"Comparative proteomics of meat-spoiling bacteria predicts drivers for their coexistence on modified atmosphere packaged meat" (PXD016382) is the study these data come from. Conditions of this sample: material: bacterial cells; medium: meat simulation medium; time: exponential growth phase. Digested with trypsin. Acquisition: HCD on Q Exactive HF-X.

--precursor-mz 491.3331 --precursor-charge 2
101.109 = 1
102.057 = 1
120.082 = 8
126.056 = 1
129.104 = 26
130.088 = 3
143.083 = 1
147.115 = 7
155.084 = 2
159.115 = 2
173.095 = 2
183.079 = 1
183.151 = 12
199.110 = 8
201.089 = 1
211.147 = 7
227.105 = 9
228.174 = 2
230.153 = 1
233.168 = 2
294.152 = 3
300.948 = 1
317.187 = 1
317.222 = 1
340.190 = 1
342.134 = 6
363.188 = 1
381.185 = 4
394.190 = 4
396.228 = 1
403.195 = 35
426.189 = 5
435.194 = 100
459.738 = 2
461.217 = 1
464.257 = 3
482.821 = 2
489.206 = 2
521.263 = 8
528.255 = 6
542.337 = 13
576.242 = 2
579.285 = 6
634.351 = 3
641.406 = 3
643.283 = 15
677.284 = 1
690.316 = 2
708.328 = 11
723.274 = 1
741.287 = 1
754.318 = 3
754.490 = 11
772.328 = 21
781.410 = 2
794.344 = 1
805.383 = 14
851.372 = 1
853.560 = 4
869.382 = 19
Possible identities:
* KVIVPQGLK (probable)
Modified residues: none; Molecular formula: C46H84N12O11; Mass error: +13.6 ppm; Explained intensity: 19%; Backbone bonds with an ion: 6 of 8; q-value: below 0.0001
Labelled peaks:
101.11  a(1)
129.10  y(1)-18
130.09  y(1)-17
147.12  y(1)
211.15  b(2)-17
228.17  b(2)
317.22  y(3)
482.82  precursor-17(2+)
542.34  y(5)
641.41  y(6)
754.49  y(7)
853.56  y(8)
Probably co-isolated: LPEDFSM(ox)K, 2+, precursor 491.74. Ions: y(2) 294.15, b(3) 340.19, y(3) 381.19, y(4) 528.26, y(5) 643.28, y(6) 772.33, y(7) 869.38